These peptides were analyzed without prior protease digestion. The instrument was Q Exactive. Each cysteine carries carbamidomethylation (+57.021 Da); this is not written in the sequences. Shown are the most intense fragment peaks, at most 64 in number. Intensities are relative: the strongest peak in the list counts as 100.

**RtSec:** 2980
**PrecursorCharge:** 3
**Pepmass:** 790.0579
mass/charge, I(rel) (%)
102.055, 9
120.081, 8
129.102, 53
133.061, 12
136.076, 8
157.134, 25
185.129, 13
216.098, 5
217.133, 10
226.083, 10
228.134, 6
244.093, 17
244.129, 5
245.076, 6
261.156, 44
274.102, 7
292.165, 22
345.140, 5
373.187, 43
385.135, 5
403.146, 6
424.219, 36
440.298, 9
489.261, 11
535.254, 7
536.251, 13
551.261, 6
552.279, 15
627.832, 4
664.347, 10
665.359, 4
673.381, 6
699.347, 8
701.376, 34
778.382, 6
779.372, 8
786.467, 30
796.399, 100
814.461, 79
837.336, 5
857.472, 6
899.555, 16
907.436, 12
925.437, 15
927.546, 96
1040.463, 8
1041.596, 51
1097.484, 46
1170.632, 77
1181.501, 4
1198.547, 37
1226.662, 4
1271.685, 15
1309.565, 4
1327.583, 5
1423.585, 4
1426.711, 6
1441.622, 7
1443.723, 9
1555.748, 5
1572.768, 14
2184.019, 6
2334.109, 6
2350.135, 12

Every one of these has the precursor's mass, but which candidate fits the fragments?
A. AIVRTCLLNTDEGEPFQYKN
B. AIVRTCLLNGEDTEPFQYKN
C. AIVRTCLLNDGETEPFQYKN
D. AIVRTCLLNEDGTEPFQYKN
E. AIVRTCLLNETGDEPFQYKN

E, which is AIVRTCLLNETGDEPFQYKN.

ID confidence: 99%
Labelled peaks:
immonium E: 102.055
immonium F: 120.081
y1: 133.061
immonium Y: 136.076
a2: 157.134
b2: 185.129
internal NE-CO: 216.098
internal NE-H2O: 226.083
internal LN: 228.134
internal NE: 244.093
y2-NH3: 244.129
internal DE: 245.076
y2: 261.156
internal TGD: 274.102
internal YK: 292.165
internal NET: 345.140
internal PFQ: 373.187
internal ETGD: 403.146
y3: 424.219
b4: 440.298
y4-NH3: 535.254
internal PFQY: 536.251
y4: 552.279
b11-NH3++: 627.832
internal PFQYK: 664.347
a6: 673.381
y5: 699.347
b6: 701.376
b14-NH3++: 778.382
y6-NH3: 779.372
a7: 786.467
y6: 796.399
b7: 814.461
a8: 899.555
y7-H2O: 907.436
y7: 925.437
b8: 927.546
y8: 1040.463
b9: 1041.596
y9: 1097.484
b10: 1170.632
y10-NH3: 1181.501
y10: 1198.547
b11: 1271.685
y11-H2O: 1309.565
y11: 1327.583
b13-NH3: 1426.711
y12: 1441.622
b13: 1443.723
b14-NH3: 1555.748
b14: 1572.768